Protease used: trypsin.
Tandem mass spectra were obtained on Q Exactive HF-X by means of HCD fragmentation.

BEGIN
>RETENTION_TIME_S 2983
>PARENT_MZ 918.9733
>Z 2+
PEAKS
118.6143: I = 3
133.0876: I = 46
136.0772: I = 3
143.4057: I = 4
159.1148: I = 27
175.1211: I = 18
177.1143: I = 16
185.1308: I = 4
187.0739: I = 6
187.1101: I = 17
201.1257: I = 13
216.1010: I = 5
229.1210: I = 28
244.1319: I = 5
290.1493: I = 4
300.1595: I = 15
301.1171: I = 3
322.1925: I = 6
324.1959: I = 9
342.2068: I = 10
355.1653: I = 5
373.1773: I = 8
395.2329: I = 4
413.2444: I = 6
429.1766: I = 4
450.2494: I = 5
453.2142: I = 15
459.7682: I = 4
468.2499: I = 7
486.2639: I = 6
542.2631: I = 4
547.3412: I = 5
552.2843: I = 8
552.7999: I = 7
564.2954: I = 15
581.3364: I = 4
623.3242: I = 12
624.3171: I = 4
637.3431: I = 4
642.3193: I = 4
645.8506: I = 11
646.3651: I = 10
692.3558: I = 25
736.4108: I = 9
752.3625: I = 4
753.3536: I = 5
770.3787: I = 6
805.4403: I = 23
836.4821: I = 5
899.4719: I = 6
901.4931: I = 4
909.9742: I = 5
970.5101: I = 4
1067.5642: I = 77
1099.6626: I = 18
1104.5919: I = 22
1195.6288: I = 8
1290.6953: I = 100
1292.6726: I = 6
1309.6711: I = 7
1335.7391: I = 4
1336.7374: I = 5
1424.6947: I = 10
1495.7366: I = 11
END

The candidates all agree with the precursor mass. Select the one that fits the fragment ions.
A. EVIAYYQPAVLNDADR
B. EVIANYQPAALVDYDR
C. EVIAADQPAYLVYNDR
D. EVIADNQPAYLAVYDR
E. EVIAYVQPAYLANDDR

D: EVIADNQPAYLAVYDR. Matching b and y ions: 8 for A, 8 for B, 7 for C, 18 for D and 7 for E.

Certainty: 0.99
Assignments:
Imm-Y 136.08
y1 175.12
a2 201.13
b2 229.12
y2 290.15
int(IAD) 300.16
int(ADN) 301.12
b3-H2O 324.20
b3 342.21
b4-H2O 395.23
b4 413.24
int(ADNQ) 429.18
y3 453.21
y4 552.28
y5 623.32
b6 642.32
y6 736.41
b7-H2O 752.36
b7-NH3 753.35
b7 770.38
y7 899.47
precursor-H2O²⁺ 909.97
y8 970.51
y9 1067.56
y10 1195.63
y11 1309.67
y12 1424.69
y13 1495.74